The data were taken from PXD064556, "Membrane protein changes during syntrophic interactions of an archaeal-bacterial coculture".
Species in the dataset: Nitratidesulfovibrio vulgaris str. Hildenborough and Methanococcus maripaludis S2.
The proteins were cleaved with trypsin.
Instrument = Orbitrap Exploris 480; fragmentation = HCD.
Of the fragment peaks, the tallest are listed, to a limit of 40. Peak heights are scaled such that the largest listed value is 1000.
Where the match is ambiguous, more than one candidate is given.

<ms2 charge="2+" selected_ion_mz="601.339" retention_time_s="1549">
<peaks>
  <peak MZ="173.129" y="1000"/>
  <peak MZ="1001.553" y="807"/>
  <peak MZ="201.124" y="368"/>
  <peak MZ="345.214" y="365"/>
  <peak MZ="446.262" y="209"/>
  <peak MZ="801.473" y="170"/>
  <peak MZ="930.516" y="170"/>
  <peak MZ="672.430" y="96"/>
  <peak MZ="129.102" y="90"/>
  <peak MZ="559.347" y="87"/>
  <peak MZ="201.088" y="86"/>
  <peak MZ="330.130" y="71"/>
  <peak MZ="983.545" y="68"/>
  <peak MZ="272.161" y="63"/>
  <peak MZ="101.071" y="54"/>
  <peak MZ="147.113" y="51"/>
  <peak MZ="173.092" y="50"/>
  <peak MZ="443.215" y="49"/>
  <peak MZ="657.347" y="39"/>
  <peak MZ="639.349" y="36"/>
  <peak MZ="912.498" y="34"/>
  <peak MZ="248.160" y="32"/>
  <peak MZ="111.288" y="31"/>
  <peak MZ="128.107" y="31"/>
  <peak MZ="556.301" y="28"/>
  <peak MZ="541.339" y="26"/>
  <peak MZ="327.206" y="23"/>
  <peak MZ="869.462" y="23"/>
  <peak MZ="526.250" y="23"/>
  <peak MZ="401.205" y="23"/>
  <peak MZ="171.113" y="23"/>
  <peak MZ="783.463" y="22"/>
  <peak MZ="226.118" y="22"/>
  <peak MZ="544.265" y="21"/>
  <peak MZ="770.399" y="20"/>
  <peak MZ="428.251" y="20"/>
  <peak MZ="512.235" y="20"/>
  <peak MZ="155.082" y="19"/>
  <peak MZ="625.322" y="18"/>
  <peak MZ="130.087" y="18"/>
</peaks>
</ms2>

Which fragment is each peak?
y1 (147.11); y2 (248.16); y3 (345.21); y4 (446.26); y5 (559.35); y6 (672.43); y7 (801.47); y8 (930.52); y9 (1001.55); b2 (201.12); b3 (272.16); b4 (401.21); y1-18 (129.10); y1-17 (130.09); y3-18 (327.21); y4-18 (428.25); y5-18 (541.34); y7-18 (783.46); y8-18 (912.50); y9-18 (983.55); b5-18 (512.24); b6-18 (625.32); a2 (173.13); VA internal (171.11); AE-28 internal (173.09); AE internal (201.09); AEE internal (330.13); AEEL internal (443.22)

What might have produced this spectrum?
TVAEELLTPTK, firm

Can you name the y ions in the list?
y1, y2, y3, y4, y5, y6, y7, y8 and y9.

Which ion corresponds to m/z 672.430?
The peak at m/z 672.430 comes from y6, that is, the last 6 residues (LLTPTK), charge 1+.

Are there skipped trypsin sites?
None present.

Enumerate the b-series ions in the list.
b2, b3 and b4.